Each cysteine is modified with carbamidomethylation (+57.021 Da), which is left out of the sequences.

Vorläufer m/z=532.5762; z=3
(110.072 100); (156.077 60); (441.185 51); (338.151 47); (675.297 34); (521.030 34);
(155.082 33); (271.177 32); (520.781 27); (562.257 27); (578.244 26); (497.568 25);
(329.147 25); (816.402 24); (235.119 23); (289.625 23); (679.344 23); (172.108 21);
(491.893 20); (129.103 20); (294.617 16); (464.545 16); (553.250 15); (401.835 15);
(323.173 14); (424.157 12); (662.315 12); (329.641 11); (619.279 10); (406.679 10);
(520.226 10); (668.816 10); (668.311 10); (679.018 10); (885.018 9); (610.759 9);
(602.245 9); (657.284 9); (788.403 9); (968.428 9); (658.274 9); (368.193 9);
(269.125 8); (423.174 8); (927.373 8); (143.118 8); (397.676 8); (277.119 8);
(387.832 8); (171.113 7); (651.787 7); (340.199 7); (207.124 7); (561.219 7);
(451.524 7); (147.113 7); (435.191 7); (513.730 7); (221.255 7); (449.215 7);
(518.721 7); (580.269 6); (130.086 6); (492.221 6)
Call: GVAMNPVDHPHGGGNH
Confidence in the match: 99%
Error: +0.5 ppm
Intensity explained: 50%
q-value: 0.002
Protein: Large ribosomal subunit protein uL2B (RPL2B, P0CX46)
Location: 201-216
Organism: Saccharomyces cerevisiae
Termini: one end was not made by the enzyme
Assigned peaks: 110.072 -> imm. H; 129.103 -> a2; 143.118 -> VA-CO internal; 156.077 -> y1; 171.113 -> VA internal; 207.124 -> HP-CO internal; 235.119 -> HP internal; 289.625 -> y6²⁺; 329.641 -> y7-NH3²⁺; 338.151 -> y7²⁺; 406.679 -> y8²⁺; 424.157 -> y5-NH3; 441.185 -> y5; 449.215 -> PVDH internal; 513.730 -> y10²⁺; 520.226 -> PHGGGN internal; 553.250 -> b6-NH3; 561.219 -> y6-NH3; 562.257 -> y11²⁺; 578.244 -> y6; 610.759 -> y12-NH3²⁺; 619.279 -> y12²⁺; 658.274 -> y7-NH3; 675.297 -> y7

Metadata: The material is from Saccharomyces cerevisiae. Sample conditions: material: affinity-purified protein complexes from cell lysate; medium: YPD rich medium; time: grown to OD600 1.0; extract: anti-FLAG or IgG bead affinity purification, on-bead trypsin digest. Digestion was done with trypsin. Instrument: Q Exactive HF (fragmentation by HCD).